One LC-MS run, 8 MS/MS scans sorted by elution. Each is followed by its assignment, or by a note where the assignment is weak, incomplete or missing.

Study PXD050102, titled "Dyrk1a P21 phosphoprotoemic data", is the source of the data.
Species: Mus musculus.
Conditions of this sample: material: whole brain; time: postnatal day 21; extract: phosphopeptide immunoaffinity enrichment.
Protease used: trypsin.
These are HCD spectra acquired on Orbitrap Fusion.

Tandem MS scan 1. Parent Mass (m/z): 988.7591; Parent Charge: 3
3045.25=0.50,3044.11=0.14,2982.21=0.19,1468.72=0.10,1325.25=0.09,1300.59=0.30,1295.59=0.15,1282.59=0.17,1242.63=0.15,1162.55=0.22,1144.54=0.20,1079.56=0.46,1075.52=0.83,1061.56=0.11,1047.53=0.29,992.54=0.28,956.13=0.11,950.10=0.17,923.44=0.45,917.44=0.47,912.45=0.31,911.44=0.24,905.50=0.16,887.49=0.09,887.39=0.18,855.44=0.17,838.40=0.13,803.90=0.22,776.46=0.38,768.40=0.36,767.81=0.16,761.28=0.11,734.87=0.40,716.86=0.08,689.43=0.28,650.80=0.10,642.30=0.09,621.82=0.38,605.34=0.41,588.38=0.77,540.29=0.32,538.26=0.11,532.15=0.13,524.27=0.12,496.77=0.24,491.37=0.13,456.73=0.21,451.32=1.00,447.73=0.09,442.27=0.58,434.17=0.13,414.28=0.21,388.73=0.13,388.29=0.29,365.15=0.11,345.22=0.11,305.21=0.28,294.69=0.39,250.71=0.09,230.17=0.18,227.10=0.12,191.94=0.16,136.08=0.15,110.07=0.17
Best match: (tmtpro)-HYYSGYSS(ph)S(ph)PEYSSESTHK(tmtpro)
Confidence: good, 95%
Not ruled out: none
Protein match: Protein phosphatase 1 regulatory subunit 29 (Elfn2, Q68FM6)
Interpreted peaks:
- 451.32: y1
- 1075.52: b6
- 588.38: y2
- 442.27: b1
- 1079.56: y7
- 605.34: b2
- 734.87: y10++
- 294.69: y2++
- 776.46: y4
- 621.82: y8++
- 768.40: b3
- 540.29: y7++
- 912.45: b5
- 1047.53: a6
- 689.43: y3
- 305.21: tag ion
- 992.54: y6
- 496.77: y6++
- 1162.55: b7
- 414.28: a1
- 456.73: b5++
- 1144.54: b7-H2O
- 110.07: imm. H
- 855.44: b4
- 905.50: y5
- 136.08: imm. Y
- 1242.63: y8
- 388.73: y4++
- 227.10: int(PE)
- 1061.56: y7-H2O
- 538.26: b6++
- 345.22: y3++
- 1468.72: y10
- 887.49: y5-H2O
- 447.73: b5-H2O++

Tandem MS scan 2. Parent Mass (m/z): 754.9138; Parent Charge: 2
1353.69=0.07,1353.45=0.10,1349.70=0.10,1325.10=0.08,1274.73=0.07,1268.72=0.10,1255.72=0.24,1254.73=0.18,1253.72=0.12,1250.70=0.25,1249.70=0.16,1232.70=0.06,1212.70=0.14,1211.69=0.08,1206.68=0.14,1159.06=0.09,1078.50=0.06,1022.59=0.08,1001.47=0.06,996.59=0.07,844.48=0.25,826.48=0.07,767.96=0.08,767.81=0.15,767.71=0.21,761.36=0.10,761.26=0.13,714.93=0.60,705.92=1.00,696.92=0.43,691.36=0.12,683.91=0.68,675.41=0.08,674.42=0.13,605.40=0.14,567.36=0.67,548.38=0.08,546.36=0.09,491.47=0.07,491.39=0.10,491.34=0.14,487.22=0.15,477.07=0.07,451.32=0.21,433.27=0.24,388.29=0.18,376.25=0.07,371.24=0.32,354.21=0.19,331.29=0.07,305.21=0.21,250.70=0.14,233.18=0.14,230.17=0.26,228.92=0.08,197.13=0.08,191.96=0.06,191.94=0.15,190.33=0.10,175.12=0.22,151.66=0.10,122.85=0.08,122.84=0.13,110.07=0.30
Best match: (tmtpro)-QIQTS(ph)PVPVR
Confidence: good, 90%
Not ruled out: (tmtpro)-QIQT(ph)SPVPVR (speculative, 5%)
The site of the modification is ambiguous.
Interpreted peaks, assuming the first:
- 705.92: parent-H3PO4++
- 567.36: y5
- 371.24: y3
- 844.48: b5-H3PO4
- 433.27: b1
- 175.12: y1
- 305.21: tag ion
- 354.21: y3-NH3
- 674.42: b3
- 546.36: b2

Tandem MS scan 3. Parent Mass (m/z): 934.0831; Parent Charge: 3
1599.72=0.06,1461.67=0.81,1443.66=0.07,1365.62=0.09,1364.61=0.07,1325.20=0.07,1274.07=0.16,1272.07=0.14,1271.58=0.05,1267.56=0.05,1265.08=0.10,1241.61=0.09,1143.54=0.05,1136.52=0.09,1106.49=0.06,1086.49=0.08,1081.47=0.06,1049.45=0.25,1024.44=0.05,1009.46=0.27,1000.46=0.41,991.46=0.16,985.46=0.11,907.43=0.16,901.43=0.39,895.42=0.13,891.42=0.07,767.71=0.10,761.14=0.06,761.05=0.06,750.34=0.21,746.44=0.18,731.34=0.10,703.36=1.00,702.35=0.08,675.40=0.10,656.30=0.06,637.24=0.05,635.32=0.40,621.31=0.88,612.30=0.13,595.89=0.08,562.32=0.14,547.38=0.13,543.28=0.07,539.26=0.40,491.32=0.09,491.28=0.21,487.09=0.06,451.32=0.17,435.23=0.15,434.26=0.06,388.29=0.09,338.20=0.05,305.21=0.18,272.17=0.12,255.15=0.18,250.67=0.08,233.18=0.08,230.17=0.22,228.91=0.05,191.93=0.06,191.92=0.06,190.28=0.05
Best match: (tmtpro)-GEPDPERSS(ph)PPMLSADDAEYPR
Confidence: good, 90%
Not ruled out: (tmtpro)-GEPDPERS(ph)SPPMLSADDAEYPR (speculative, 5%)
The site of the modification is ambiguous.
Protein match: SRC kinase signaling inhibitor 1 (Srcin1, Q9QWI6)
Interpreted peaks, assuming the first:
- 703.36: b4
- 621.31: b9-H3PO4++
- 1461.67: y13
- 1000.46: y18-H3PO4++
- 635.32: y5
- 901.43: parent-H3PO4+++
- 1049.45: y18++
- 491.28: b2
- 750.34: y6
- 255.15: y2-NH3
- 305.21: tag ion
- 435.23: y3
- 272.17: y2
- 731.34: y13++
- 1241.61: b9-H3PO4
- 1136.52: y10
- 1365.62: y12 13C
- 543.28: b7++
- 1364.61: y12
- 1443.66: y13-H2O
- 1106.49: y20-H3PO4++
- 637.24: int(PERSS(ph))
- 1267.56: y11

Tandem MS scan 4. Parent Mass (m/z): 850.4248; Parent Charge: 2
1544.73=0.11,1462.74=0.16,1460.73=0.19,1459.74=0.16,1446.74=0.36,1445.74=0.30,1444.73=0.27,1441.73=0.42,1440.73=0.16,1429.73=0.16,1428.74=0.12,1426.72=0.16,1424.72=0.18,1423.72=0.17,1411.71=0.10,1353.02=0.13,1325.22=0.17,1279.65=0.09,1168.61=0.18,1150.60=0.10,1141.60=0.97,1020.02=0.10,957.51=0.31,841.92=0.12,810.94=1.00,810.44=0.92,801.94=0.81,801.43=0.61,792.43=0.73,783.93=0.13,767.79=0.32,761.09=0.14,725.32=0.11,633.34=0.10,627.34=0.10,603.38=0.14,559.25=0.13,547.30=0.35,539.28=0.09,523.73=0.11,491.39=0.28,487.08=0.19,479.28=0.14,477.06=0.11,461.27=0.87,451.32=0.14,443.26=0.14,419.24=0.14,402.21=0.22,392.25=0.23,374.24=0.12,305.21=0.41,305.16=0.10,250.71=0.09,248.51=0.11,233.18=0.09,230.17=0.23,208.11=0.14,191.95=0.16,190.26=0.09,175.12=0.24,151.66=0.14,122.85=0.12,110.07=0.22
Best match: (tmtpro)-SS(ph)PSPALEQPFR
Confidence: good, 95%
Not ruled out: none
Protein match: Synergin gamma (Synrg, Q5SV85)
Interpreted peaks:
- 1141.60: y10
- 461.27: b2-H3PO4
- 801.94: parent-H3PO4++ 13C
- 801.43: parent-H3PO4++
- 305.21: tag ion
- 547.30: y4
- 957.51: y8
- 175.12: y1
- 392.25: b1
- 402.21: y3-NH3
- 419.24: y3
- 559.25: b2
- 841.92: parent-NH3++
- 725.32: b4-H2O
- 305.16: y2-NH3
- 539.28: int(PALEQ)

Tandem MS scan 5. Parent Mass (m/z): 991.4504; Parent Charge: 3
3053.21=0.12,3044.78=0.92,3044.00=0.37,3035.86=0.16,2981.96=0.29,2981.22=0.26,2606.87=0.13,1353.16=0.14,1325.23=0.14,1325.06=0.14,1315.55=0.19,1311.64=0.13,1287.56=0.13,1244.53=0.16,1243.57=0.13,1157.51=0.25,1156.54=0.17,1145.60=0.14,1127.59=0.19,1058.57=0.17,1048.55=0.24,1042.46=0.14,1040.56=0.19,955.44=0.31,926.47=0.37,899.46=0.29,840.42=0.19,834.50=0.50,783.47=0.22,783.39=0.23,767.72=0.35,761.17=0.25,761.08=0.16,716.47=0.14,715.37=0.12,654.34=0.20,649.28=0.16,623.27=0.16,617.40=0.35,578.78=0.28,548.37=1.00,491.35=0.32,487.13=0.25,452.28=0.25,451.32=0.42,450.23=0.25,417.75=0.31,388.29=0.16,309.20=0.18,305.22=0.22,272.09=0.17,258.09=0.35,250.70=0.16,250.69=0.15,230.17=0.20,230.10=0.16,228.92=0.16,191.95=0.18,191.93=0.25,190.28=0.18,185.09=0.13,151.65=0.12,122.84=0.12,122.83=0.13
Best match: (tmtpro)-FSDEGDSDSALDSVSPC(cam)PSS(ph)PK(tmtpro)
Confidence: firm, 99%
Not ruled out: none
Protein match: Rho GTPase-activating protein 7 (Dlc1, Q9R0Z9)
Interpreted peaks:
- 548.37: y2
- 451.32: y1
- 617.40: y3-H3PO4
- 955.44: b6
- 899.46: y5
- 578.78: y7++
- 452.28: b1
- 450.23: y5++
- 783.39: b4
- 305.22: tag ion
- 654.34: b3
- 1315.55: b10
- 840.42: b5
- 309.20: y3-H3PO4++
- 1156.54: y7
- 1058.57: y7-H3PO4
- 1244.53: b9
- 1145.60: y8-H3PO4
- 1042.46: b7
- 1243.57: y8
- 715.37: y3

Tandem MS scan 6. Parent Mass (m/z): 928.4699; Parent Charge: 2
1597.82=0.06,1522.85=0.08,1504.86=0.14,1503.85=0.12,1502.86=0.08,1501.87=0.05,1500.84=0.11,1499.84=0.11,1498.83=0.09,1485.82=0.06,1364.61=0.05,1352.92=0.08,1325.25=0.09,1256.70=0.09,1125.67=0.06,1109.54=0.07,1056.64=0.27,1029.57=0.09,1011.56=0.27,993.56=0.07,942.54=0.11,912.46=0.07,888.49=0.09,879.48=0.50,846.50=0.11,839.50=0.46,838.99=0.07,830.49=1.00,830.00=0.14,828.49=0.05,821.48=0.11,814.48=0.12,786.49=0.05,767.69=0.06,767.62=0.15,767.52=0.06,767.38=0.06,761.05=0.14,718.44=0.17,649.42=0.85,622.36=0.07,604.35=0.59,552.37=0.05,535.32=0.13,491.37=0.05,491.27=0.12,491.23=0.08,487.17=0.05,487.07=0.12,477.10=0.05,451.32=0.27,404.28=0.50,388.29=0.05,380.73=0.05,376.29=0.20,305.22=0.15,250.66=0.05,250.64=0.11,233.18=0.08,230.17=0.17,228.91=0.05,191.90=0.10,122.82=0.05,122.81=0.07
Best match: (tmtpro)-VMS(ph)PLQS(ph)PTK(tmtpro)
Confidence: firm, 99%
Not ruled out: none
Protein match: Pleckstrin homology domain-containing family A member 7 (Plekha7, Q3UIL6)
Interpreted peaks:
- 649.42: y3
- 604.35: b3-H3PO4
- 879.48: parent-H3PO4++
- 404.28: b1
- 451.32: y1
- 1056.64: y7-H3PO4
- 376.29: a1
- 718.44: y4-H3PO4
- 305.22: tag ion
- 535.32: b2
- 814.48: b5-H3PO4
- 846.50: y5-H3PO4
- 942.54: b6-H3PO4
- 1109.54: b7-H3PO4
- 912.46: b5
- 552.37: y2

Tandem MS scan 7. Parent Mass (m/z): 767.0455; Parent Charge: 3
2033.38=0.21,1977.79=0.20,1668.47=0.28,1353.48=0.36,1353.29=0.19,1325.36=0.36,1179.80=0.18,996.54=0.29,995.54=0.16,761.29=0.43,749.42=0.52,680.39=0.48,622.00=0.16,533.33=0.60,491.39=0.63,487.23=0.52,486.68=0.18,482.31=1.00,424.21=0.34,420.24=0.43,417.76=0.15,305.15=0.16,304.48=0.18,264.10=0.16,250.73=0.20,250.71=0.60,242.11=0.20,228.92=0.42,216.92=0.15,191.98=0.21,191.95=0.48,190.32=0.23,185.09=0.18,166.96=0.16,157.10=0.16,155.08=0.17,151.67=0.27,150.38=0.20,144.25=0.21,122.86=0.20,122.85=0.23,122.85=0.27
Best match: (tmtpro)-DLFSLDSEGPSPTS(ph)PPLR
Confidence: fair, 80%
Not ruled out: (tmtpro)-DLFSLDSEGPSPT(ph)SPPLR (speculative, 10%)
The site of the modification is ambiguous.
Protein match: PAXIP1-associated glutamate-rich protein 1A (Pagr1a, Q99L02)
Interpreted peaks, assuming the first:
- 482.31: y4
- 533.33: b2
- 749.42: b4-H2O
- 680.39: b3
- 420.24: b1
- 424.21: y7++
- 242.11: int(GPS)
- 995.54: b6

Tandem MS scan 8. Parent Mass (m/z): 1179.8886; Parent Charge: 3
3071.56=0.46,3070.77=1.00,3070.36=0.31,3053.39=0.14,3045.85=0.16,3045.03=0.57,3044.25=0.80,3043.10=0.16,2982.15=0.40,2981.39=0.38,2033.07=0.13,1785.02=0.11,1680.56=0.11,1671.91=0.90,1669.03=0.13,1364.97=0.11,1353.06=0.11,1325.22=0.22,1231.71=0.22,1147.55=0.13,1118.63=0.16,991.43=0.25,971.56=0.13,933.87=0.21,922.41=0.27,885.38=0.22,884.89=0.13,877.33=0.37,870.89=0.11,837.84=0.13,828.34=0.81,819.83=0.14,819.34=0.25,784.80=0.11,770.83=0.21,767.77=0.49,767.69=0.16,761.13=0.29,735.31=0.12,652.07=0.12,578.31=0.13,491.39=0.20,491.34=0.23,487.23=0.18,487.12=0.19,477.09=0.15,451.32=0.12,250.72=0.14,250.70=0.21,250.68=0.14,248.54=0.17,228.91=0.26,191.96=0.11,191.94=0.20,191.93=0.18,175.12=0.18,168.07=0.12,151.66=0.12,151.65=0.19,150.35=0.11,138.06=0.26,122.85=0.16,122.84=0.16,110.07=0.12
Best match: (tmtpro)-ASDDGGDS(ph)PEHDADIPEVDLFQLQVNTLR
Confidence: good, 90%
Not ruled out: none
Protein match: Histone deacetylase complex subunit SAP30L (Sap30l, Q5SQF8)
Interpreted peaks:
- 1671.91: y14
- 828.34: b14-H3PO4++
- 877.33: b14++
- 922.41: b7
- 991.43: b8-H3PO4
- 1231.71: y10
- 885.38: b15-H3PO4++ 13C
- 770.83: b13-H3PO4++
- 933.87: b15++
- 175.12: y1
- 1118.63: y9
- 884.89: b15-H3PO4++
- 971.56: y8
- 578.31: b3
- 735.31: b12-H3PO4++
- 110.07: imm. H